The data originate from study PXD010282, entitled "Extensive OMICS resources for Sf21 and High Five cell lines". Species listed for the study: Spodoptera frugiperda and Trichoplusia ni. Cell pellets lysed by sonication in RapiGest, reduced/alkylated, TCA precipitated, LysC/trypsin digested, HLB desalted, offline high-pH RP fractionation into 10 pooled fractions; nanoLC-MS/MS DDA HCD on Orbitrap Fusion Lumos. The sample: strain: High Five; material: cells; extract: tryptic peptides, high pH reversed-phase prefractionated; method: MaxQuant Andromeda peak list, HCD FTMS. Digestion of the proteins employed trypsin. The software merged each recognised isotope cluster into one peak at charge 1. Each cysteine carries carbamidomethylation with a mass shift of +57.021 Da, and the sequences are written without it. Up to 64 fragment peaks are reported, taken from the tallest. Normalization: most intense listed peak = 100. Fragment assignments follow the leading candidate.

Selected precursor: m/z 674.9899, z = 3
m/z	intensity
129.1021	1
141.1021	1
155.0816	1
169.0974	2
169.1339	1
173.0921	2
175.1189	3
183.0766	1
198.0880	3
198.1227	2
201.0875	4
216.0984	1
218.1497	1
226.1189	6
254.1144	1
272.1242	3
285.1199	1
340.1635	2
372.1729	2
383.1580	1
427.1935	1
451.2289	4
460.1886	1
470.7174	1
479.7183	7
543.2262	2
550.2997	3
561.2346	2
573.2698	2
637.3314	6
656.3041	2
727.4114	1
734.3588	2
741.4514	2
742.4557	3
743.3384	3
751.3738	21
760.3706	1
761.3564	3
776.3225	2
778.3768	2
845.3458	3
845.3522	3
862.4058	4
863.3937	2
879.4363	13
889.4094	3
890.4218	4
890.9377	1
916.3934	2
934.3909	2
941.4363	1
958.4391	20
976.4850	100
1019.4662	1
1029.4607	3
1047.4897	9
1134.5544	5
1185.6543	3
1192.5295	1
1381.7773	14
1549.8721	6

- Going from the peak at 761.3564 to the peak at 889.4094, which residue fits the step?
  The step is 128.0530; glutamine (Q) has residue mass 128.0586 and matches it.

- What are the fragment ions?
  * 175.1189 = y1 +R
* 451.2289 = y3 +FE
* 226.1189 = y3++
* 550.2997 = y4 +V
* 637.3314 = y5 +S
* 751.3738 = y6 +N
* 879.4363 = y7 +Q
* 976.4850 = y8 +P
* 1134.5544 = y10 +SA
* 573.2698 = b6
* 761.3564 = b8 +TS
* 889.4094 = b9 +Q
* 862.4058 = y7-NH3
* 656.3041 = b7-H2O
* 743.3384 = b8-H2O
* 958.4391 = b10-H2O
* 1029.4607 = b11-H2O
* 141.1021 = internal-AP-CO
* 155.0816 = internal-PG
* 169.0974 = internal-AP
* 198.0880 = internal-SQ-H2O
* 216.0984 = internal-SQ
* 340.1635 = internal-PQN
* 427.1935 = internal-PQNS
* 460.1886 = internal-PGSSM
* 561.2346 = internal-PGSSMT

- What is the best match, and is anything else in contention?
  {"IPGSSMTSQSAPQNSVFER": "99%"}

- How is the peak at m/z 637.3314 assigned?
  m/z 637.3314, ion y5, the last 5 residues (SVFER), charge 1+.

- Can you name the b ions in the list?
  b6, b8 and b9.